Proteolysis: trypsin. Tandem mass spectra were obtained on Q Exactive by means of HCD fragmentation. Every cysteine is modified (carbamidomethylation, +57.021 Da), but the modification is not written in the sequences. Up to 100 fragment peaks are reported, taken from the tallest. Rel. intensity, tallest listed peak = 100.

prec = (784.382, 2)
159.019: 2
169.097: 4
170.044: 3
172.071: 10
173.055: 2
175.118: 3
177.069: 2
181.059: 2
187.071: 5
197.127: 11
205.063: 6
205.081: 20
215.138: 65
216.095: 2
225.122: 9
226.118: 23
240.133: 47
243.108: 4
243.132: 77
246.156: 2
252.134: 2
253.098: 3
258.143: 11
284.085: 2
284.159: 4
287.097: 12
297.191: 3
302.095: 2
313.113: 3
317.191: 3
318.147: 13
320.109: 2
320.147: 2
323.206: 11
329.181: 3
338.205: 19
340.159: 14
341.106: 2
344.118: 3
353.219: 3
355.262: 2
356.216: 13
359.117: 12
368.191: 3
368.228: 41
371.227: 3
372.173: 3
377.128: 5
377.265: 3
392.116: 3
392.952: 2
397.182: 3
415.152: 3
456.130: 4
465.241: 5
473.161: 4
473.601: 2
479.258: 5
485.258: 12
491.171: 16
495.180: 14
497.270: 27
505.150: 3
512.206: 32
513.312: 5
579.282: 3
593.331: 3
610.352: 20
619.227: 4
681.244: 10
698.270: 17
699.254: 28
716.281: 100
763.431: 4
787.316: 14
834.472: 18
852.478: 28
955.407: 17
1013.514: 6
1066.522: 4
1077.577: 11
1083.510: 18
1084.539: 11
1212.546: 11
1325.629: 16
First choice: ELLEKPAAPQNGDGE
Match confidence: 99%
Modifications: none
Molecular formula: C66H106N18O26
Intensity explained: 78%
Observed mass: 1566.749 Da
Residues the ladder does not order: E1-L2, P6-A7, G14-E15
Peaks accounted for: 169.097 internal PA, 172.071 internal NG, 173.055 internal GD, 187.071 y2-H2O, 205.081 y2, 215.138 a2, 225.122 b2-H2O, 226.118 internal PQ, 240.133 internal PAA, 243.108 internal QN, 243.132 b2, 258.143 internal EK, 287.097 internal NGD, 297.191 internal KPA, 302.095 y3-H2O, 320.109 y3, 338.205 b3-H2O, 340.159 internal PQN, 344.118 internal NGDG, 353.219 internal LEK-H2O, 356.216 b3, 359.117 y4-H2O, 368.191 internal AAPQ, 368.228 internal KPAA, 371.227 internal LEK, 377.128 y4, 397.182 internal PQNG, 415.152 internal QNGD, 465.241 internal PAAPQ, 473.161 y5-H2O, 485.258 b4, 491.171 y5, 512.206 internal PQNGD, 579.282 internal PAAPQN, 619.227 y6, 698.270 y7-H2O, 699.254 y7-NH3, 716.281 y7, 763.431 b7-H2O, 787.316 y8, 834.472 b8-H2O, 852.478 b8, 955.407 y10, 1083.510 y11, 1212.546 y12, 1325.629 y13